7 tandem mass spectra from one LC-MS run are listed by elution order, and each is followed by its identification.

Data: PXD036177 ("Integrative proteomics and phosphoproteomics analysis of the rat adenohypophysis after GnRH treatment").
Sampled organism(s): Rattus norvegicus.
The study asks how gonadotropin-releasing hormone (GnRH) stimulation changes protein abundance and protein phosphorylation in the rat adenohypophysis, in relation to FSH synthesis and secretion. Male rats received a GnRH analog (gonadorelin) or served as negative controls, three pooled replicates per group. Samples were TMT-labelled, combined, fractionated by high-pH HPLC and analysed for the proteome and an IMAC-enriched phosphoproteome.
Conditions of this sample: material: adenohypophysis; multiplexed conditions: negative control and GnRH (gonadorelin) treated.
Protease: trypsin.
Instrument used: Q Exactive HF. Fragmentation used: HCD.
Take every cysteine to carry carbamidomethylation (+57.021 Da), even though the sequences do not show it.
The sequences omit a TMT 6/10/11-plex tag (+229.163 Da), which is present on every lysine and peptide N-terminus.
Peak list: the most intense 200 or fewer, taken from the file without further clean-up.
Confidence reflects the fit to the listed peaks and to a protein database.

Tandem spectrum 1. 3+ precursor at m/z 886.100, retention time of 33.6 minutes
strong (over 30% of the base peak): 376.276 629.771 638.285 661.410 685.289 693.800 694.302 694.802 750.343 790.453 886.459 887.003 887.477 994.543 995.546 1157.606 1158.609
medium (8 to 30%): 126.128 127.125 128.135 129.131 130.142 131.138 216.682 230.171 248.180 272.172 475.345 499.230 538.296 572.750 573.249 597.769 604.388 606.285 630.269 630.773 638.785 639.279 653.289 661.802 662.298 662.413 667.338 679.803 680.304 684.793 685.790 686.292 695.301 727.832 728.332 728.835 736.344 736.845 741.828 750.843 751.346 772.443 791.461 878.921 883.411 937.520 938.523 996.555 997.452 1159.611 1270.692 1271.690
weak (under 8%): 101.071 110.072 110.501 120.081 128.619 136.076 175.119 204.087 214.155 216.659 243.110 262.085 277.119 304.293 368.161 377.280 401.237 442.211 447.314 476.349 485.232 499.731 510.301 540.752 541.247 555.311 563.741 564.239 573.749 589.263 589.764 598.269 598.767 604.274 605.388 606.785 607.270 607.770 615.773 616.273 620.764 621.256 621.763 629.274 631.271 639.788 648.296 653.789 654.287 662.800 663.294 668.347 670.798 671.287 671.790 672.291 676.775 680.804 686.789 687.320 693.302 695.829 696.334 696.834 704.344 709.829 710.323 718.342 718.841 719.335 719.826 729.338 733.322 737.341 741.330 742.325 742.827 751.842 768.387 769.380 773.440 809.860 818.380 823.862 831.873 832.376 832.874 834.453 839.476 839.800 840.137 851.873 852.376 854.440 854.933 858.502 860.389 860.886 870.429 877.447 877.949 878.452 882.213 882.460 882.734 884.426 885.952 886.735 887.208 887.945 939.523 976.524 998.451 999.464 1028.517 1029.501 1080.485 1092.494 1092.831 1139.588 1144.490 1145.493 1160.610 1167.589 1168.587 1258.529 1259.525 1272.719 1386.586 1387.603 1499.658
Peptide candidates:
- GNHETDNM(+15.99)NQIYGFEGEVK | 0.99
PTMs: oxidation on M8; Intensity explained: 62%; Measured neutral mass: 2655.278 Da
Explained peaks: imm. Q = 101.071, imm. H = 110.072, imm. F = 120.081, reporter ion = 126.128, reporter ion = 127.125, reporter ion = 128.135, reporter ion = 129.131, reporter ion = 130.142, reporter ion = 131.138, imm. Y = 136.076, intact tag = 230.171, internal-NQ = 243.110, internal-NM(+15.99) = 262.085, internal-FE = 277.119, internal-YGF = 368.161, y1 = 376.276, y1 isotope = 377.280, b2 = 401.237, b6^2 = 442.211, y2 = 475.345, y2 isotope = 476.349, b7^2 = 499.230, b7^2 isotope = 499.731, a3 = 510.301, b3 = 538.296, b8-H2O^2 = 563.741, b8-NH3^2 = 564.239, b8^2 = 572.750, b8^2 isotope = 573.249, b8^2 2nd isotope = 573.749, y3 = 604.388, y3 isotope = 605.388, b9-H2O^2 = 620.764, b9-NH3^2 = 621.256, b9-NH3^2 isotope = 621.763, b9^2 = 629.771, b9^2 isotope = 630.269, b9^2 2nd isotope = 630.773, b9^2 3rd isotope = 631.271, y4 = 661.410, y4 isotope = 662.413, b4 = 667.338, b4 isotope = 668.347, b10-H2O^2 = 684.793, b10-NH3^2 = 685.289, b10-NH3^2 isotope = 685.790, b10-NH3^2 2nd isotope = 686.292, b10-NH3^2 3rd isotope = 686.789, b10^2 = 693.800, b10^2 isotope = 694.302, b10^2 2nd isotope = 694.802, b10^2 3rd isotope = 695.301, b11-NH3^2 = 741.828, b11-NH3^2 isotope = 742.325, b11-NH3^2 2nd isotope = 742.827, b11^2 = 750.343, b11^2 isotope = 750.843, b11^2 2nd isotope = 751.346, b11^2 3rd isotope = 751.842, b5 = 768.387, y5-H2O = 772.443, y5-H2O isotope = 773.440, y5 = 790.453, y5 isotope = 791.461, b12^2 = 831.873, b12^2 isotope = 832.376, b12^2 2nd isotope = 832.874, b13-NH3^2 = 851.873, b13-NH3^2 isotope = 852.376, b13^2 = 860.389, b13^2 isotope = 860.886, y13-NH3^2 = 878.921, b6 = 883.411, y6 = 937.520, y6 isotope = 938.523, y6 2nd isotope = 939.523, y7-H2O = 976.524, y7 = 994.543, y7 isotope = 995.546, y7 2nd isotope = 996.555, b7 = 997.452, b7 isotope = 998.451, b7 2nd isotope = 999.464, y8-H2O = 1139.588, b8 = 1144.490, b8 isotope = 1145.493, y8 = 1157.606, y8 isotope = 1158.609, y8 2nd isotope = 1159.611, y8 3rd isotope = 1160.610, b9 = 1258.529, b9 isotope = 1259.525, y9 = 1270.692, y9 isotope = 1271.690, b10 = 1386.586

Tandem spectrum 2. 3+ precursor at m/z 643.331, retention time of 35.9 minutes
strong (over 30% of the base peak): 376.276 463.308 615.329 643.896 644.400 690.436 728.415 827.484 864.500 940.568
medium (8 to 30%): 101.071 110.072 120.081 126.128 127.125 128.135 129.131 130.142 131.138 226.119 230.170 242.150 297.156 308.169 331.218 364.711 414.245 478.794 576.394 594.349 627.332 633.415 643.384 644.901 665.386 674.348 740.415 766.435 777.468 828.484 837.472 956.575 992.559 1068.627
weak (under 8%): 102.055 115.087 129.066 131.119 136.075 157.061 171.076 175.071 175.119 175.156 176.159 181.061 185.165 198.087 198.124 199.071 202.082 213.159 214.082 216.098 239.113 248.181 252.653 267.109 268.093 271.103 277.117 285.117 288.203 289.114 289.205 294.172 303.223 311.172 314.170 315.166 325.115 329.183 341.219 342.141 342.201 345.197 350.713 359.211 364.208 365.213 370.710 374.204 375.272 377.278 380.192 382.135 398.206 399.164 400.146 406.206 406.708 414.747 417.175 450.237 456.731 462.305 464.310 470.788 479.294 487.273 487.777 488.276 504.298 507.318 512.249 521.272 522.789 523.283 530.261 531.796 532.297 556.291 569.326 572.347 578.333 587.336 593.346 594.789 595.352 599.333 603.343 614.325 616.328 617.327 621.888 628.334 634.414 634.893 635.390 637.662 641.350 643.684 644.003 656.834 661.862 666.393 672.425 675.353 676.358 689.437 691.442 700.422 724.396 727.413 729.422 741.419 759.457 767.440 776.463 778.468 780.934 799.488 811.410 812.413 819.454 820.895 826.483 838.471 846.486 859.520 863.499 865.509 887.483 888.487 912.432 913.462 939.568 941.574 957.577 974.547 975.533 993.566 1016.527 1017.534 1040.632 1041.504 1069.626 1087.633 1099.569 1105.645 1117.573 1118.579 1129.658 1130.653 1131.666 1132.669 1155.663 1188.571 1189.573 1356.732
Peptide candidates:
- DPNALFETHGAEEIR | 0.90
PTMs: only the fixed ones; Intensity explained: 18%; Measured neutral mass: 1926.971 Da
Explained peaks: imm. E = 102.055, imm. H = 110.072, imm. F = 120.081, reporter ion = 126.128, reporter ion = 127.125, reporter ion = 128.135, reporter ion = 129.131, reporter ion = 130.142, reporter ion = 131.138, y1 = 175.119, intact tag = 230.170, y2 = 288.203, y2 isotope = 289.205, b1 = 345.197, y7^2 = 406.206, y7^2 isotope = 406.708, y8^2 = 456.731, y9-H2O^2 = 512.249, b3 = 556.291, y10^2 = 594.789, a4 = 599.333, b4 = 627.332, b4 isotope = 628.334, y6 = 674.348, y6 isotope = 675.353, y6 2nd isotope = 676.358, b5 = 740.415, b5 isotope = 741.419, y7 = 811.410, y7 isotope = 812.413, b13^2 = 820.895, b6 = 887.483, b6 isotope = 888.487, b7 = 1016.527, b7 isotope = 1017.534, y9 = 1041.504, b8-H2O = 1099.569, b8 = 1117.573, b8 isotope = 1118.579, y10 = 1188.571, y10 isotope = 1189.573

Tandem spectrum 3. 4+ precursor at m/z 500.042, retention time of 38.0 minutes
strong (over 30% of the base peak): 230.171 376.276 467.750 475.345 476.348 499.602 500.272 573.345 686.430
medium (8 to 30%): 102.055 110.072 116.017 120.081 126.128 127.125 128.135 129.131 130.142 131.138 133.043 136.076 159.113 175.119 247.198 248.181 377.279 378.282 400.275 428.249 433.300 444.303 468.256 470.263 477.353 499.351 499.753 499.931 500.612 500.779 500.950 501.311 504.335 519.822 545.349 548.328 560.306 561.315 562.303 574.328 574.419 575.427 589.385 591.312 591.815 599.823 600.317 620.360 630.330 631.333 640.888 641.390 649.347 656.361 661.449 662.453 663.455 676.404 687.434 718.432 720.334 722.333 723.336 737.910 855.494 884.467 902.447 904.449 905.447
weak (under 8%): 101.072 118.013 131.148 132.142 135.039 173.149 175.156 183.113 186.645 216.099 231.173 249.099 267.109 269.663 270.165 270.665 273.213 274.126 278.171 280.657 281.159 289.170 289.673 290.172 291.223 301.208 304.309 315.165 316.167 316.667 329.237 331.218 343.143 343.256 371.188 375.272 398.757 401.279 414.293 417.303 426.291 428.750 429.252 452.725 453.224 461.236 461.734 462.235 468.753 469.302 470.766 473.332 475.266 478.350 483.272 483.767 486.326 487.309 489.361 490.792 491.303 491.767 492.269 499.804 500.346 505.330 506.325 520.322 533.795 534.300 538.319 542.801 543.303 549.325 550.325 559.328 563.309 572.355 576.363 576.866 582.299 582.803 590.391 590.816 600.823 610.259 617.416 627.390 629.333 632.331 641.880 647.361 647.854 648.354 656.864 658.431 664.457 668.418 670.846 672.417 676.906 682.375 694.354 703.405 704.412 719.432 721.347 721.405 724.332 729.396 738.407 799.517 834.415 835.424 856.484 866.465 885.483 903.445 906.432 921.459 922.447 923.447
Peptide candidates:
- LTEIINTQHENVK | 0.99
PTMs: only the fixed ones; Intensity explained: 43%; Measured neutral mass: 1996.139 Da
Explained peaks: imm. Q = 101.072, imm. E = 102.055, imm. H = 110.072, reporter ion = 126.128, reporter ion = 127.125, reporter ion = 128.135, reporter ion = 129.131, reporter ion = 130.142, reporter ion = 131.138, reporter ion = 131.148, reporter ion isotope = 132.142, intact tag = 230.171, intact tag isotope = 231.173, b1 = 343.256, y1 = 376.276, y1 isotope = 377.279, y1 2nd isotope = 378.282, b2-H2O = 426.291, y5^2 = 428.249, y5^2 isotope = 428.750, y5^2 2nd isotope = 429.252, b2 = 444.303, internal-EIIN = 470.263, y2 = 475.345, y2 isotope = 476.348, y2 2nd isotope = 477.353, y6-H2O^2 = 483.272, y6-NH3^2 = 483.767, y7-H2O^2 = 533.795, y7-H2O^2 isotope = 534.300, y7^2 = 542.801, y7^2 isotope = 543.303, a3 = 545.349, y3-NH3 = 572.355, b3 = 573.345, y3 = 589.385, y3 isotope = 590.391, y8-H2O^2 = 590.816, y8-NH3^2 = 591.312, y8-NH3^2 isotope = 591.815, y8^2 = 599.823, y9-H2O^2 = 647.361, y9-NH3^2 = 647.854, y9-NH3^2 isotope = 648.354, y9^2 = 656.361, y9^2 isotope = 656.864, a4 = 658.431, b4-H2O = 668.418, b4 = 686.430, b4 isotope = 687.434, y4 = 718.432, y4 isotope = 719.432, b5 = 799.517, y5 = 855.494

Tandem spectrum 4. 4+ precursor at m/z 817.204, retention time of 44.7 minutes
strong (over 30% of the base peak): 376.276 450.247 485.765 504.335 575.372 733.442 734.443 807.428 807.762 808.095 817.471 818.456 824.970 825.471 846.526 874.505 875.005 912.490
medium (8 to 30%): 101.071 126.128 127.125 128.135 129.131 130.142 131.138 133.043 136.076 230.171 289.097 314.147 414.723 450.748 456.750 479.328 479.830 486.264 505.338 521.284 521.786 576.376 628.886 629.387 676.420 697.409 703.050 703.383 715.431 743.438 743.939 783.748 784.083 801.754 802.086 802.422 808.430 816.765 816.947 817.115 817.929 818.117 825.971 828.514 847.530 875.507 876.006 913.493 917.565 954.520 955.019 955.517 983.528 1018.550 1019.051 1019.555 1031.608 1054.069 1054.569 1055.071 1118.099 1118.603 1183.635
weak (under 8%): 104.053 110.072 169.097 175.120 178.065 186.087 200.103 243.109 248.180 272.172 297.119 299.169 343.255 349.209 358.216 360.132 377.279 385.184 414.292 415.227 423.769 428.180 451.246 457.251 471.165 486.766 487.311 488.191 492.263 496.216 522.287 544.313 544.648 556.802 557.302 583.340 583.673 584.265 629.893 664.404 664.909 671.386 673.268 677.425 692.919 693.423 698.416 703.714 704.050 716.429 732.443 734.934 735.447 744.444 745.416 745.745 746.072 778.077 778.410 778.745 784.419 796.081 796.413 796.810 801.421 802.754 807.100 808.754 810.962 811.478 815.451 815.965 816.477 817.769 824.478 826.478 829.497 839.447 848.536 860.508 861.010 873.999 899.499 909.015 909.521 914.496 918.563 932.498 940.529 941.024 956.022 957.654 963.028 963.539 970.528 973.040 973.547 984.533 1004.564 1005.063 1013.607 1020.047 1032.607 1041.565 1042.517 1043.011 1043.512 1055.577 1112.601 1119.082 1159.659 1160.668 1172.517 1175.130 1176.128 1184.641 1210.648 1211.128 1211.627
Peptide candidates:
- IASVKPSDAGTYVCQAQNALGTAQK | 0.99
PTMs: only the fixed ones; Intensity explained: 55%; Measured neutral mass: 3264.787 Da
Explained peaks: imm. Q = 101.071, reporter ion = 126.128, reporter ion = 127.125, reporter ion = 128.135, reporter ion = 129.131, reporter ion = 130.142, reporter ion = 131.138, imm. C(cam) = 133.043, imm. Y = 136.076, internal-NA = 186.087, internal-QA = 200.103, intact tag = 230.171, internal-QN = 243.109, internal-CQ = 289.097, internal-NAL = 299.169, internal-AQN = 314.147, b1 = 343.255, y5-H2O^2 = 358.216, internal-CQA = 360.132, y1 = 376.276, y1 isotope = 377.279, internal-AQNA = 385.184, b2 = 414.292, y6^2 = 423.769, internal-PSDAG = 428.180, b5^2 = 479.328, b5^2 isotope = 479.830, y2-NH3 = 487.311, internal-CQAQ = 488.191, y2 = 504.335, y2 isotope = 505.338, y3 = 575.372, y3 isotope = 576.376, b8^2 = 628.886, b8^2 isotope = 629.387, b8^2 2nd isotope = 629.893, b9^2 = 664.404, b9^2 isotope = 664.909, y4 = 676.420, y4 isotope = 677.425, b10^2 = 692.919, b10^2 isotope = 693.423, y5-H2O = 715.431, y5-H2O isotope = 716.429, y5 = 733.442, y5 isotope = 734.443, y5 2nd isotope = 735.447, b11^2 = 743.438, b11^2 isotope = 743.939, b11^2 2nd isotope = 744.444, b12^2 = 824.970, b12^2 isotope = 825.471, b12^2 2nd isotope = 825.971, b12^2 3rd isotope = 826.478, y6-H2O = 828.514, y6-NH3 = 829.497, y6 = 846.526, y6 isotope = 847.530, y6 2nd isotope = 848.536, b13^2 = 874.505, b13^2 isotope = 875.005, b13^2 2nd isotope = 875.507, b13^2 3rd isotope = 876.006, y7 = 917.565, y7 isotope = 918.563, b14^2 = 954.520, b14^2 isotope = 955.019, b14^2 2nd isotope = 955.517, b14^2 3rd isotope = 956.022, b5 = 957.654, b15^2 = 1018.550, b15^2 isotope = 1019.051, b15^2 2nd isotope = 1019.555, y8 = 1031.608, y8 isotope = 1032.607, b16^2 = 1054.069, b16^2 isotope = 1054.569, b16^2 2nd isotope = 1055.071, b16^2 3rd isotope = 1055.577, b17^2 = 1118.099, b17^2 isotope = 1118.603, y9 = 1159.659, y9 isotope = 1160.668, b18^2 = 1175.130, b19^2 = 1210.648

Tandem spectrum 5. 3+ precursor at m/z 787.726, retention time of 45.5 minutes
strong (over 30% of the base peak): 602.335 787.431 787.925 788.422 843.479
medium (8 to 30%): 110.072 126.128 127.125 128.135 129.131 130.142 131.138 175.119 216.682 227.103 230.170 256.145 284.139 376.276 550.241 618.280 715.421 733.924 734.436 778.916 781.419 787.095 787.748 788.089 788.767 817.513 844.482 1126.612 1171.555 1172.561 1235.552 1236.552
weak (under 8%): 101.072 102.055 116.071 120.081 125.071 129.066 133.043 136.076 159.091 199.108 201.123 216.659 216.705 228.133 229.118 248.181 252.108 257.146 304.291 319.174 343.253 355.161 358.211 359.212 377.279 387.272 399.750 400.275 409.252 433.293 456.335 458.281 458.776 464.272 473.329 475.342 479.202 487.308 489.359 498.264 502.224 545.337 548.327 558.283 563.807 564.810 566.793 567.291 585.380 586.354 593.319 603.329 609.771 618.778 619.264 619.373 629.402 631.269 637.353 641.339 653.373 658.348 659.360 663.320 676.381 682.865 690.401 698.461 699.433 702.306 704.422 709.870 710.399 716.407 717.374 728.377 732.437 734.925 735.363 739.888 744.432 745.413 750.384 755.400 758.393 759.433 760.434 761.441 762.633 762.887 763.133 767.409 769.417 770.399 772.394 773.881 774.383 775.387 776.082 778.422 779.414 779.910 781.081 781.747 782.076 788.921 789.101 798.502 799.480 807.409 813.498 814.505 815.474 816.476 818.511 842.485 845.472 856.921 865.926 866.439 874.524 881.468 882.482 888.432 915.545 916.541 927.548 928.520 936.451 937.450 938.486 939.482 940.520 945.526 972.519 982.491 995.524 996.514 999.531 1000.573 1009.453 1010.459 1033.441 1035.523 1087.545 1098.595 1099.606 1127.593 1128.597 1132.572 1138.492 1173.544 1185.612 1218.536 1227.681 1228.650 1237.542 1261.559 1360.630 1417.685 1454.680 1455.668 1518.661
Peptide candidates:
- GLSDLQPWPEQM(+15.99)AIACGSR | 0.99
PTMs: oxidation on M12; Intensity explained: 30%; Measured neutral mass: 2360.156 Da
Explained peaks: imm. Q = 101.072, imm. E = 102.055, reporter ion = 126.128, reporter ion = 127.125, reporter ion = 128.135, reporter ion = 129.131, reporter ion = 130.142, reporter ion = 131.138, imm. C(cam) = 133.043, imm. W = 159.091, y1 = 175.119, intact tag = 230.170, y3 = 319.174, internal-PEQ = 355.161, b2 = 400.275, y4 = 479.202, b3 = 487.308, y5 = 550.241, b4 = 602.335, y11-NH3^2 = 609.771, y11^2 = 618.280, y11^2 isotope = 618.778, y6 = 663.320, b5 = 715.421, b6 = 843.479, b6 isotope = 844.482, y9 = 1009.453, y9 isotope = 1010.459, b8 = 1126.612, y10 = 1138.492, y11-CH4SO = 1171.555, y11-CH4SO isotope = 1172.561, y11-NH3 = 1218.536, y11 = 1235.552, y11 isotope = 1236.552, y13-CH4SO = 1454.680
Likely interfering peptide: EVYEGEVTELTPCETENPMGGYGK (4+, m/z 787.63): y1 = 376.276, b2 = 458.281, y5 = 710.399, b4 = 750.384, b5 = 807.409, b6 = 936.451, b7 = 1035.523

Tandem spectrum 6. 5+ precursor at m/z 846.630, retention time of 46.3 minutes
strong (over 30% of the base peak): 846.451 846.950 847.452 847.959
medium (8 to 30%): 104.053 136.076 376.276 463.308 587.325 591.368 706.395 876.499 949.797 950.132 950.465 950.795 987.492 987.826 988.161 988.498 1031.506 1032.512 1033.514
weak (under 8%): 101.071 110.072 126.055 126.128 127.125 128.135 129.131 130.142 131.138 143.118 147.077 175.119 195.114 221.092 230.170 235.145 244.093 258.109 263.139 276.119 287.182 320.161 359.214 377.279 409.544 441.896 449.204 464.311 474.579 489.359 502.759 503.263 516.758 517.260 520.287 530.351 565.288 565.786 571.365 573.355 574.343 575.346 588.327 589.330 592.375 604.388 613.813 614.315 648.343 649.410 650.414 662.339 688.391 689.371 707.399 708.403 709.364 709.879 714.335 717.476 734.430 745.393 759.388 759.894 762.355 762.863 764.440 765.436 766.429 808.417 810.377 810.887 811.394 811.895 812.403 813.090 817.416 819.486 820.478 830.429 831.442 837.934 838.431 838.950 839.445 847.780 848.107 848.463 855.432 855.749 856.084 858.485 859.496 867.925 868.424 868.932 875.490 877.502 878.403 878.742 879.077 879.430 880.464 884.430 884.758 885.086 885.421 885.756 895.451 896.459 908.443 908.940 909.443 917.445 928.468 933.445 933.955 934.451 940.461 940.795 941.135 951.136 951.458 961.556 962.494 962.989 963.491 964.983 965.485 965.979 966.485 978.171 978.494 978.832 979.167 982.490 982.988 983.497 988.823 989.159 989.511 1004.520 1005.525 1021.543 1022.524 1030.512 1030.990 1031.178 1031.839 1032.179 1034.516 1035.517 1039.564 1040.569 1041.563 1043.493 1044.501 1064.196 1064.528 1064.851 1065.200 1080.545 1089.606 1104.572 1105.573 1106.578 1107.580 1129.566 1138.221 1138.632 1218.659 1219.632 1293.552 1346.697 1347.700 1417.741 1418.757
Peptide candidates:
- YGPQYGHPPPPPPPPDYGPHADSPVLMVYGLDQSK | 0.99
PTMs: only the fixed ones; Intensity explained: 48%; Measured neutral mass: 4228.114 Da
Explained peaks: imm. Q = 101.071, imm. M = 104.053, imm. H = 110.072, reporter ion = 126.128, reporter ion = 127.125, reporter ion = 128.135, reporter ion = 129.131, reporter ion = 130.142, reporter ion = 131.138, imm. Y = 136.076, internal-PP = 195.114, internal-YG = 221.092, intact tag = 230.170, internal-VY-CO = 235.145, internal-DQ = 244.093, internal-VY = 263.139, y3-H2O^2 = 287.182, internal-VYG = 320.161, y1 = 376.276, y1 isotope = 377.279, internal-YGLD = 449.204, y2 = 463.308, y2 isotope = 464.311, b7^2 = 516.758, b7^2 isotope = 517.260, y7^2 = 520.287, b8^2 = 565.288, b8^2 isotope = 565.786, y3-H2O = 573.355, y3-NH3 = 574.343, y3-NH3 isotope = 575.346, y3 = 591.368, y3 isotope = 592.375, b9^2 = 613.813, b9^2 isotope = 614.315, b10^2 = 662.339, y4-H2O = 688.391, y4-NH3 = 689.371, y4 = 706.395, y4 isotope = 707.399, y4 2nd isotope = 708.403, b12^2 = 759.388, b12^2 isotope = 759.894, y5 = 819.486, y6-H2O = 858.485, y6 = 876.499, y6 isotope = 877.502, b23^3 = 884.430, b23^3 isotope = 884.758, b23^3 2nd isotope = 885.086, b23^3 3rd isotope = 885.421, b6 = 895.451, b6 isotope = 896.459, b25^3 = 949.797, b25^3 isotope = 950.132, b25^3 2nd isotope = 950.465, b25^3 3rd isotope = 950.795, b16^2 = 962.494, b16^2 isotope = 962.989, b16^2 2nd isotope = 963.491, b26^3 = 987.492, b26^3 isotope = 987.826, b26^3 2nd isotope = 988.161, b26^3 3rd isotope = 988.498, a7 = 1004.520, a7 isotope = 1005.525, b27^3 = 1031.178, b27^3 isotope = 1031.506, b27^3 2nd isotope = 1031.839, b27^3 3rd isotope = 1032.179, b7 = 1032.512, b7 isotope = 1033.514, b7 2nd isotope = 1034.516, b7 3rd isotope = 1035.517, y7 = 1039.564, y7 isotope = 1040.569, b28^3 = 1064.196, b28^3 isotope = 1064.528, b8 = 1129.566, y8 = 1138.632

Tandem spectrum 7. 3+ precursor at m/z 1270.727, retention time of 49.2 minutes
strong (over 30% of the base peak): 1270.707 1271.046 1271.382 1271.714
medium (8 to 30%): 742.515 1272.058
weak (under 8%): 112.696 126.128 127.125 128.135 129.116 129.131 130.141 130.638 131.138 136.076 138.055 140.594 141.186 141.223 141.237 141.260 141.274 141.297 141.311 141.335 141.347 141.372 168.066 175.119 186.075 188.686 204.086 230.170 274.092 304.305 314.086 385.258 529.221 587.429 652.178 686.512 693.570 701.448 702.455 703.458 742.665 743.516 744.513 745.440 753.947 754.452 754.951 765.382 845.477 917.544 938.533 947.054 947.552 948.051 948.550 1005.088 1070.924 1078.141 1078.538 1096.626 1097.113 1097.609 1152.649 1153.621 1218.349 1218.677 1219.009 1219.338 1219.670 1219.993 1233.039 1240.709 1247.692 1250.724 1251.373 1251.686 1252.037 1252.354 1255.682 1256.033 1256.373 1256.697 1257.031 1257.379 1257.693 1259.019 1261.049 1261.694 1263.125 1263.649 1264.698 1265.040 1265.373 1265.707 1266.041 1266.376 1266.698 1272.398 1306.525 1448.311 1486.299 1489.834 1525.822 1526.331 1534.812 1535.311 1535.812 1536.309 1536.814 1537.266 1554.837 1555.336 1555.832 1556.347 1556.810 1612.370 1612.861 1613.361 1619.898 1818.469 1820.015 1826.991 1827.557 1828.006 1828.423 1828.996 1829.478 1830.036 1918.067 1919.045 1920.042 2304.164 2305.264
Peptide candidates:
- KDGSASGTTLLEALDCILPPTRPTDKPLR | 0.90
PTMs: only the fixed ones; Intensity explained: 19%; Measured neutral mass: 3809.159 Da
Explained peaks: reporter ion = 126.128, reporter ion = 127.125, reporter ion = 128.135, reporter ion = 129.131, reporter ion = 130.141, reporter ion = 131.138, y1 = 175.119, intact tag = 230.170, y3 = 385.258, b1 = 587.429, b2 = 702.455, b2 isotope = 703.458, y4 = 742.515, y4 isotope = 743.516, y4 2nd isotope = 744.513, b11^2 = 745.440, y11^2 = 753.947, y11^2 isotope = 754.452, y11^2 2nd isotope = 754.951, b13^2 = 845.477, b5 = 917.544, y14-NH3^2 = 938.533, y14^2 = 947.054, y14^2 isotope = 947.552, y14^2 2nd isotope = 948.051, y14^2 3rd isotope = 948.550, y17^2 = 1096.626, b18^2 = 1152.649, p-H2O^3 = 1264.698, p-NH3^3 = 1265.040, p-NH3^3 isotope = 1265.373, p-NH3^3 2nd isotope = 1265.707, p-NH3^3 3rd isotope = 1266.041, b25-H2O^2 = 1525.822, b25-H2O^2 isotope = 1526.331, b25^2 = 1534.812, b25^2 isotope = 1535.311, b25^2 2nd isotope = 1535.812, b25^2 3rd isotope = 1536.309, y27^2 = 1554.837, y27^2 isotope = 1555.336, y27^2 2nd isotope = 1555.832, y28^2 = 1612.370, y28^2 isotope = 1612.861, y28^2 2nd isotope = 1613.361, b15 = 1918.067